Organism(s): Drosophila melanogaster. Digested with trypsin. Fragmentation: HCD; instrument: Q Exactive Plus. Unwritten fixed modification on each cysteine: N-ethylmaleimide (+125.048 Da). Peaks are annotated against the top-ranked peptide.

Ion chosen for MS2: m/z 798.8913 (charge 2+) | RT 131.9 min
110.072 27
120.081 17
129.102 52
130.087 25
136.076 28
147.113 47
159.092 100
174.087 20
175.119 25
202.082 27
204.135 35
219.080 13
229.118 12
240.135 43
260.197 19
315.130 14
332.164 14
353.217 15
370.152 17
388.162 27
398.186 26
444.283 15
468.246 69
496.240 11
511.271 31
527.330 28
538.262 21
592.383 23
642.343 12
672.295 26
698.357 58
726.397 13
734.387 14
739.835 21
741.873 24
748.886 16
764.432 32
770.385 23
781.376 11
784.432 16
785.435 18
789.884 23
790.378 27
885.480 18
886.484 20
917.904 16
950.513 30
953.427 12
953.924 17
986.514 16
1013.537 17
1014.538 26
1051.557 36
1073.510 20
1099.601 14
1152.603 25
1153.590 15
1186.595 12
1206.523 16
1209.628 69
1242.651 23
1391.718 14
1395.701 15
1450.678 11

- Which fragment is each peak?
  147.11  y1
260.20  y2
592.38  y5
764.43  y7
950.51  y8
1051.56  y9
1152.60  y10
1209.63  y11
1395.70  y12
698.36  y12^2+
741.87  y13^2+
202.08  b2
388.16  b3
1450.68  b13
129.10  y1-H2O
130.09  y1-NH3
370.15  b3-H2O
174.09  a2
789.88  prec-H2O^2+
790.38  prec-NH3^2+
120.08  immonium F
159.09  immonium W

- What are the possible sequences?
  NSWGTTWGDKGFIK (prob. 99%)